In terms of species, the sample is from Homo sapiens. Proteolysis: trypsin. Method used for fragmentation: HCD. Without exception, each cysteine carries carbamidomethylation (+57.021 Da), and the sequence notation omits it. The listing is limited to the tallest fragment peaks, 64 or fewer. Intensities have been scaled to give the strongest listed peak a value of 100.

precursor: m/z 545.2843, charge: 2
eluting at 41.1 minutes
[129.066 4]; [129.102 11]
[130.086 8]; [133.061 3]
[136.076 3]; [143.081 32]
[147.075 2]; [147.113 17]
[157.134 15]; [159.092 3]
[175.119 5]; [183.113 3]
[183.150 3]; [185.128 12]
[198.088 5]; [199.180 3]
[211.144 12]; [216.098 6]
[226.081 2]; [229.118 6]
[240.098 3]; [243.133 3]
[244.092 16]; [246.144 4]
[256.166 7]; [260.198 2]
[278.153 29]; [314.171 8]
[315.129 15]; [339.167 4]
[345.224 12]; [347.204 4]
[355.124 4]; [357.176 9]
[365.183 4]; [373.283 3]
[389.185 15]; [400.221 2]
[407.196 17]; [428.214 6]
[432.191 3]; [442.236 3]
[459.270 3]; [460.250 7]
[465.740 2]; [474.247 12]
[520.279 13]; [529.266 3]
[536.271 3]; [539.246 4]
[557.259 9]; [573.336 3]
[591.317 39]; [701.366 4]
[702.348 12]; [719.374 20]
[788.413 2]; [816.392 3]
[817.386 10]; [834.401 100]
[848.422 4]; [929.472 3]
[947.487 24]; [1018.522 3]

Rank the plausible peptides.
1. AALN[+0.9840]QALEMK [0.99]

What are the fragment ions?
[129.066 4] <?>; [129.102 11] <y1-H2O>
[130.086 8] <y1-NH3>; [133.061 3] <?>
[136.076 3] <?>; [143.081 32] <b2>
[147.075 2] <?>; [147.113 17] <y1>
[157.134 15] <internal AL-CO>; [159.092 3] <?>
[175.119 5] <?>; [183.113 3] <?>
[183.150 3] <?>; [185.128 12] <internal AL>
[198.088 5] <?>; [199.180 3] <?>
[211.144 12] <?>; [216.098 6] <internal N[+0.9840]Q-CO>
[226.081 2] <?>; [229.118 6] <internal LN[+0.9840]>
[240.098 3] <?>; [243.133 3] <internal LE>
[244.092 16] <internal N[+0.9840]Q>; [246.144 4] <?>
[256.166 7] <b3>; [260.198 2] <?>
[278.153 29] <y2>; [314.171 8] <internal ALE>
[315.129 15] <internal N[+0.9840]QA>; [339.167 4] <?>
[345.224 12] <?>; [347.204 4] <?>
[355.124 4] <?>; [357.176 9] <internal LN[+0.9840]Q>
[365.183 4] <?>; [373.283 3] <?>
[389.185 15] <y3-H2O>; [400.221 2] <?>
[407.196 17] <y3>; [428.214 6] <internal ALN[+0.9840]Q>
[432.191 3] <?>; [442.236 3] <?>
[459.270 3] <?>; [460.250 7] <?>
[465.740 2] <?>; [474.247 12] <y8++>
[520.279 13] <y4>; [529.266 3] <?>
[536.271 3] <?>; [539.246 4] <?>
[557.259 9] <?>; [573.336 3] <?>
[591.317 39] <y5>; [701.366 4] <y6-H2O>
[702.348 12] <y6-NH3>; [719.374 20] <y6>
[788.413 2] <?>; [816.392 3] <y7-H2O>
[817.386 10] <?>; [834.401 100] <y7>
[848.422 4] <?>; [929.472 3] <y8-H2O>
[947.487 24] <y8>; [1018.522 3] <y9>

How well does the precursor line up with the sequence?
The theoretical value, m/z 545.2841, yields a relative error of +0.4 ppm.

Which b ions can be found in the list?
b2 and b3.

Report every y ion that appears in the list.
y1, y2, y3, y4, y5, y6, y7, y8 and y9.

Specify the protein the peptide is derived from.
Protein adenylyltransferase FICD (FICD, Q9BVA6), residues 108 to 117.